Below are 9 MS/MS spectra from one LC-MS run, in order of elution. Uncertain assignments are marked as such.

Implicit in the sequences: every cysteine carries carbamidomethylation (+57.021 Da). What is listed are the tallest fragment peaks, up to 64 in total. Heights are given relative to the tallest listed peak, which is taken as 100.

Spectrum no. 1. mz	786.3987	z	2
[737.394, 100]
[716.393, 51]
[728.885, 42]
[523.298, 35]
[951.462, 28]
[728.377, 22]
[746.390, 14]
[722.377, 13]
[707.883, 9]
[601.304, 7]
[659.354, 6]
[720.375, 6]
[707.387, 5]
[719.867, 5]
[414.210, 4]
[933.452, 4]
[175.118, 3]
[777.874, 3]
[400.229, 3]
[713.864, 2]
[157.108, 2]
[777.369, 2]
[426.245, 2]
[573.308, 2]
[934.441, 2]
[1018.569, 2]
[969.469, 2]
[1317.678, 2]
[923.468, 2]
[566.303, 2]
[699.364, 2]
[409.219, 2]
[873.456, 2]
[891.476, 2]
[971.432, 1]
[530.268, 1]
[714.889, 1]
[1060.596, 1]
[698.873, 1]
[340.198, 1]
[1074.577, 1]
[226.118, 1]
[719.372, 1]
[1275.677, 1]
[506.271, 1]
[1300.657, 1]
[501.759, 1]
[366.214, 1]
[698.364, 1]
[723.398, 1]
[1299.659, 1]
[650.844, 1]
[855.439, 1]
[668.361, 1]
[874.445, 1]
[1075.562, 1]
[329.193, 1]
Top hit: unknown

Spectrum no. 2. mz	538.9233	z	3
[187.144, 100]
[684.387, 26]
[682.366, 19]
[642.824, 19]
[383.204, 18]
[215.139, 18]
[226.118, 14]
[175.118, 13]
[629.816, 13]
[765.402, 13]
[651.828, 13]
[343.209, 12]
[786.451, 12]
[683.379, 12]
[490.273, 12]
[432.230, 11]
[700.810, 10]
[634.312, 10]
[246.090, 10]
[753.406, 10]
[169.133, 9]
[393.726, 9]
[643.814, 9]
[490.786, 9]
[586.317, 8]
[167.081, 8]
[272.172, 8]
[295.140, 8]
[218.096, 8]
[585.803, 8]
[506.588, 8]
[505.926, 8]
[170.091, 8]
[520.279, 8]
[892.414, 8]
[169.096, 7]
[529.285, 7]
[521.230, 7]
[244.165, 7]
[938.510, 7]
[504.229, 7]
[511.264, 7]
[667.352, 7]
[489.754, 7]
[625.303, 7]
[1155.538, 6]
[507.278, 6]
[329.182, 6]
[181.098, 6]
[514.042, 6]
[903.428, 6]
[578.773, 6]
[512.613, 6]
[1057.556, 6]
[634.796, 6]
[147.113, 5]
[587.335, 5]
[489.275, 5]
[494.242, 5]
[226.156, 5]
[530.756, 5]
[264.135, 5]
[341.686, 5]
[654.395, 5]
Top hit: TLNMTTS(ph)PEEKRK
How sure: favoured, 65%
Lower-ranked matches: TLNMT(ph)TSPEEKRK (outside chance, 10%); TLNMTT(ph)SPEEKRK (outside chance, 10%)
Interpreted peaks for the first candidate:
147.113 y1
786.451 y6
393.726 y6++
1155.538 y9
700.810 y11++
215.139 b2
329.182 b3
1057.556 y9-H3PO4
529.285 y9-H3PO4++
634.796 y10-H2O++
651.828 y11-H3PO4++
187.144 a2

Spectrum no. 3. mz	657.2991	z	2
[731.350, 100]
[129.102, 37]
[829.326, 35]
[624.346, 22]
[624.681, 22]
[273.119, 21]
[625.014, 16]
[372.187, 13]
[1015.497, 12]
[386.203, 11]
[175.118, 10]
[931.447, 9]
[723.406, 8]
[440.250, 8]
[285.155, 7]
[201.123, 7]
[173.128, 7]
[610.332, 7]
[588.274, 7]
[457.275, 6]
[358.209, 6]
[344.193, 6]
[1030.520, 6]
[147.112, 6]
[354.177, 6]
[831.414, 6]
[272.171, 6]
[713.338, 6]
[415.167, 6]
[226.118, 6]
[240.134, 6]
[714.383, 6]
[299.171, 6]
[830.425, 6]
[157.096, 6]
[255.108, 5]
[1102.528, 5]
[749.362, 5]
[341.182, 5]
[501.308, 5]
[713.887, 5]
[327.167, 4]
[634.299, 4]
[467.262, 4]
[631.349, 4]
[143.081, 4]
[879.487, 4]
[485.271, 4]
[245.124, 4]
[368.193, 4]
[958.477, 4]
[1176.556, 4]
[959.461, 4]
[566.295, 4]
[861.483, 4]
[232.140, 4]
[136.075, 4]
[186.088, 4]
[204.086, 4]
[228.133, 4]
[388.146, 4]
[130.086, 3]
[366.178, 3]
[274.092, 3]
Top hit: LSGGAVPSAS(ph)MTR
How sure: uncertain, 50%
Lower-ranked matches: LSGGAVPS(ph)ASMTR (uncertain, 45%)
Interpreted peaks for the first candidate:
175.118 y1
829.326 y7
415.167 y7++
201.123 b2
386.203 b5
485.271 b6
634.299 y6-H3PO4
731.350 y7-H3PO4
366.178 y7-H3PO4++
830.425 y8-H3PO4
958.477 y10-H3PO4
1015.497 y11-H3PO4
1102.528 y12-H3PO4
240.134 b3-H2O
368.193 b5-H2O
467.262 b6-H2O
173.128 a2
358.209 a5
457.275 a6
186.088 GGA internal
228.133 GAV internal
273.119 SGGA internal
285.155 GGAV internal

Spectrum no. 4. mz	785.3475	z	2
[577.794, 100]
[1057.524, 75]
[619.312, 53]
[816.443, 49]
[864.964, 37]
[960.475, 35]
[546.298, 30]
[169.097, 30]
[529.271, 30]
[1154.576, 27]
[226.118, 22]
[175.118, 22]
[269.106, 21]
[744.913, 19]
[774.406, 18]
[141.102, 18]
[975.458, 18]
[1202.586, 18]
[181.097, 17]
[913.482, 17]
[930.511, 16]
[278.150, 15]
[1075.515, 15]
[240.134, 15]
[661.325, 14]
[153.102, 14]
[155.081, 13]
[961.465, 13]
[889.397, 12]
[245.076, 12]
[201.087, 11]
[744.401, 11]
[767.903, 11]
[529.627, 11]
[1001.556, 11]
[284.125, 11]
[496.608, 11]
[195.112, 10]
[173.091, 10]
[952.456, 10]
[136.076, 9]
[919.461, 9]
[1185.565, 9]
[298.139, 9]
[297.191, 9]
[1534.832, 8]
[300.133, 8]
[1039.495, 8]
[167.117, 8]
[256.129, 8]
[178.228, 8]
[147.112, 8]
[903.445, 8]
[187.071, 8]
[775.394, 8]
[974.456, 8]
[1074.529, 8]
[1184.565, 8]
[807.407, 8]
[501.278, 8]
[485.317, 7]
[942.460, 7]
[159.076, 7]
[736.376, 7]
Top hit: FST(ph)PPGELDGGISGR
How sure: probable, 85%
Interpreted peaks:
175.118 y1
546.298 y6
661.325 y7
774.406 y8
903.445 y9
960.475 y10
1057.524 y11
529.271 y11++
1154.576 y12
577.794 y12++
942.460 y10-H2O
619.312 y13-H3PO4++
284.125 PGE internal

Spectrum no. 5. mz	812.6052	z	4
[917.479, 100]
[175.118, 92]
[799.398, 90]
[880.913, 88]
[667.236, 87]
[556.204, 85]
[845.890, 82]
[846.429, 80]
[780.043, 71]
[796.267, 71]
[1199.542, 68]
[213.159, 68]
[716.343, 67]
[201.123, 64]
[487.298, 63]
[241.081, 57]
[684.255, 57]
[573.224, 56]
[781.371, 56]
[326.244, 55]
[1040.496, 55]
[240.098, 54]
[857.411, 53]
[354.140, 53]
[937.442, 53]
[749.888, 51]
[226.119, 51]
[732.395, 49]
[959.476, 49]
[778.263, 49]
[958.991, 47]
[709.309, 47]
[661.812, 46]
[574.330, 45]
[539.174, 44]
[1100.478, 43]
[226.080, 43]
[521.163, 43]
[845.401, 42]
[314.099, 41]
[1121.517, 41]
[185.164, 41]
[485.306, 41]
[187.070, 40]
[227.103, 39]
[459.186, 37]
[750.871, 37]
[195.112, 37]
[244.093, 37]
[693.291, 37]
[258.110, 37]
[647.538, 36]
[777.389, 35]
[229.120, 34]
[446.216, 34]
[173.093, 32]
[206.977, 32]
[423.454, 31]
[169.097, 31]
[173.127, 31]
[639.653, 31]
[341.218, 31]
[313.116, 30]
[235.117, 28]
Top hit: DIKFDDS(ph)DTEQIAEEGDDNLANSASPSKR
How sure: favoured, 65%
Lower-ranked matches: DIKFDDSDT(ph)EQIAEEGDDNLANSASPSKR (outside chance, 25%)
Interpreted peaks for the first candidate:
175.118 y1
487.298 y4
574.330 y5
732.395 y7
846.429 y8
917.479 y9
716.343 y14++
845.401 y16++
880.913 y17++
937.442 y18++
229.120 b2
201.123 a2

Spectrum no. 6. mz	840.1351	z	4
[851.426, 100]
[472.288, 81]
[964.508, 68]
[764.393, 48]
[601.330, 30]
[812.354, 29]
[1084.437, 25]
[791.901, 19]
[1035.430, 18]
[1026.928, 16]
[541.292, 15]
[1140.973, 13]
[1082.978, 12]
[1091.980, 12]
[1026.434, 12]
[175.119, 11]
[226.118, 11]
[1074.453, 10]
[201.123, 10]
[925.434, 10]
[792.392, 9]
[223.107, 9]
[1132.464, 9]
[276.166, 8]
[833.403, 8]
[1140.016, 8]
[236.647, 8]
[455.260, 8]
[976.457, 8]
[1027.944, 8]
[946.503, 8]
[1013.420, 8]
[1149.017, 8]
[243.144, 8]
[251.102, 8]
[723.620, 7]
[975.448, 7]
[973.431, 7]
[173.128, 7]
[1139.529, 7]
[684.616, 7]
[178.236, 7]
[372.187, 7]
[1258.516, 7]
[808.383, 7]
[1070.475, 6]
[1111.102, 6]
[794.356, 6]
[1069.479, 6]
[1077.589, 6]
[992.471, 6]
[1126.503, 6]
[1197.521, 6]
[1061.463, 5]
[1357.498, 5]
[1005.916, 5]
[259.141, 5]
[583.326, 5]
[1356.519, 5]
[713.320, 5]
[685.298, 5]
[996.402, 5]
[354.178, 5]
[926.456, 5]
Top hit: NKEQSEQETS(ph)DPERGQEDLILSYEPVTR
How sure: favoured, 65%
Lower-ranked matches: NKEQS(ph)EQETSDPERGQEDLILSYEPVTR (outside chance, 20%); NKEQSEQET(ph)SDPERGQEDLILSYEPVTR (outside chance, 15%)
Interpreted peaks for the first candidate:
175.119 y1
276.166 y2
472.288 y4
236.647 y4++
601.330 y5
764.393 y6
851.426 y7
964.508 y8
1077.589 y9
243.144 b2
372.187 b3
973.431 b8
1074.453 b9
1084.437 b18++
1140.973 b19++
1197.521 b20++
259.141 y2-NH3
455.260 y4-NH3
583.326 y5-H2O
833.403 y7-H2O
946.503 y8-H2O
226.118 b2-NH3
354.178 b3-H2O
1258.516 b11-H3PO4
1035.430 b18-H3PO4++
1091.980 b19-H3PO4++
1132.464 b19-NH3++
173.128 LS-CO internal
201.123 LS internal
223.107 SY-CO internal
251.102 SY internal

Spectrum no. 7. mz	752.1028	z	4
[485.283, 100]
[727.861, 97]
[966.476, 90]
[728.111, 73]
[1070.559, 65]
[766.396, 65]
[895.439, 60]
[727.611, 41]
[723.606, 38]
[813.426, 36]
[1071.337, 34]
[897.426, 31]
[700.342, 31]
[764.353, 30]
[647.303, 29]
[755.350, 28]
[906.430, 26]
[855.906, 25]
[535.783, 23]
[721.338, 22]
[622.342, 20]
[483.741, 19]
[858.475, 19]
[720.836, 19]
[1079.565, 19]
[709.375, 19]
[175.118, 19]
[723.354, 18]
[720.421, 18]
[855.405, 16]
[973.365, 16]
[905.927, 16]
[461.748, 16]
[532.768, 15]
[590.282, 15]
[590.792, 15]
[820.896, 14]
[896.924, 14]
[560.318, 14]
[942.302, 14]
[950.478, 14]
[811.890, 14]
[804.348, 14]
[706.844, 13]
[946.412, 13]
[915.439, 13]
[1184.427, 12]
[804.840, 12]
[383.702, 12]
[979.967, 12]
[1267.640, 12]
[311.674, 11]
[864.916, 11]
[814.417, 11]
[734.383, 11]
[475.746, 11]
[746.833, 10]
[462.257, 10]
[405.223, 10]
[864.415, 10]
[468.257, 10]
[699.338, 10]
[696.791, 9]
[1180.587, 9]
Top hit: FRTPS(ph)ELHNDNFSLSTIAEGSHPNVR
How sure: probable, 85%
Lower-ranked matches: FRT(ph)PSELHNDNFSLSTIAEGSHPNVR (outside chance, 10%)
Interpreted peaks for the first candidate:
175.118 y1
485.283 y4
622.342 y5
311.674 y5++
709.375 y6
766.396 y7
383.702 y7++
895.439 y8
966.476 y9
483.741 y9++
1079.565 y10
1267.640 y12
734.383 y14++
405.223 b3
468.257 y4-NH3
700.342 b6-H3PO4
813.426 b7-H3PO4
950.478 b8-H3PO4
475.746 b8-H3PO4++
532.768 b9-H3PO4++
590.282 b10-H3PO4++
647.303 b11-H3PO4++
720.836 b12-H3PO4++
764.353 b13-H3PO4++
820.896 b14-H3PO4++
864.415 b15-H3PO4++
727.611 p-H3PO4++++
721.338 b12-H3PO4++ 13C
727.861 p-H3PO4++++ 13C
728.111 p-H3PO4++++ 13C2
864.916 b15-H3PO4++ 13C

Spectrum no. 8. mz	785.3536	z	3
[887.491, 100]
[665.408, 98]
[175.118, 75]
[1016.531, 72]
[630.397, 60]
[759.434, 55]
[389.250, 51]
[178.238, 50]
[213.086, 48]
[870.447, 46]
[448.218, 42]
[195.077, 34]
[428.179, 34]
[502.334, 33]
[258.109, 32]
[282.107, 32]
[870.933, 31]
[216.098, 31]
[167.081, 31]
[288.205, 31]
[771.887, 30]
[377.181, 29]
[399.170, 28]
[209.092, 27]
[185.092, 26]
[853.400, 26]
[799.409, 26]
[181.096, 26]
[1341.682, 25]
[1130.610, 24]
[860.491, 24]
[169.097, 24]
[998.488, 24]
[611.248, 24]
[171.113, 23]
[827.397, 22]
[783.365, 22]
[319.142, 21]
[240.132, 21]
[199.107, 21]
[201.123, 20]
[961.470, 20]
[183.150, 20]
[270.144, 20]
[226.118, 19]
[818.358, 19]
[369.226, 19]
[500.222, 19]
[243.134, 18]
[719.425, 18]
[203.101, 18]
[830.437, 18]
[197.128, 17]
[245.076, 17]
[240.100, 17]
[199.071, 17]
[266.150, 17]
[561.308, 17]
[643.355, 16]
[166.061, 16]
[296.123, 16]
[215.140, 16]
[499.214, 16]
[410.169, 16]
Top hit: ETTGGAPTMS(ph)PDLEQEQLTIR
How sure: favoured, 70%
Lower-ranked matches: ETTGGAPT(ph)MSPDLEQEQLTIR (outside chance, 10%); ET(ph)TGGAPTMSPDLEQEQLTIR (outside chance, 5%)
Interpreted peaks for the first candidate:
175.118 y1
288.205 y2
389.250 y3
502.334 y4
630.397 y5
759.434 y6
887.491 y7
1016.531 y8
1341.682 y11
213.086 b2-H2O
428.179 b5-H2O
499.214 b6-H2O
203.101 a2
216.098 TGG internal
226.118 GAP internal
270.144 APT internal

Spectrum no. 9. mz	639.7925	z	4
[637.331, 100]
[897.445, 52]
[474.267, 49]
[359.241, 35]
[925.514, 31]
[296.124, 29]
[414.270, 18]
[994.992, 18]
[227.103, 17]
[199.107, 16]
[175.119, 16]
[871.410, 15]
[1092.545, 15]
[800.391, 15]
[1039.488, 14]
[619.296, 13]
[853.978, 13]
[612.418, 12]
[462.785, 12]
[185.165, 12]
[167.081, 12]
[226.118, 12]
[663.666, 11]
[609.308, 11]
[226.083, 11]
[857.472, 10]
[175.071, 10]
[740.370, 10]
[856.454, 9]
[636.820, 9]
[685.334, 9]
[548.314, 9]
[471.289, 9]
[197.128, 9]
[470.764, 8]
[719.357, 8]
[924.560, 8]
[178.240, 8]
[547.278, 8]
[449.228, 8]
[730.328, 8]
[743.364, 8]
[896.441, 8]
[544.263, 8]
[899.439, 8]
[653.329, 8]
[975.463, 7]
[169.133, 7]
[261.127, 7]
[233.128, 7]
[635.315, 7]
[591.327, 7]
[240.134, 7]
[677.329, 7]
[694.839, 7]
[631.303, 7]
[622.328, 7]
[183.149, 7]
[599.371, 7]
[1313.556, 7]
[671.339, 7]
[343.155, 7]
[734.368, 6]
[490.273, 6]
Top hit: SSS(ph)PEPVTHLKWDDPYYDIAR
How sure: favoured, 80%
Interpreted peaks:
175.119 y1
359.241 y3
474.267 y4
637.331 y5
800.391 y6
897.445 y7
449.228 y7++
994.992 y16++
663.666 y16+++
175.071 b2
548.314 PVTHL internal

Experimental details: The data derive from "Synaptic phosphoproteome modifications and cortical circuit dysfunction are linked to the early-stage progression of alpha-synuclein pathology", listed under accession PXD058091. The sample analysed here came from Mus musculus. Recorded for this sample: strain: C57; material: sensorimotor cortex homogenate; treatment: alpha-synuclein preformed fibrils; time: 3 months post-injection; extract: phosphopeptide enrichment (PolyMAC). Proteins were cut into peptides with trypsin. Mass spectrometer: Orbitrap Fusion Lumos. Fragmentation method: HCD.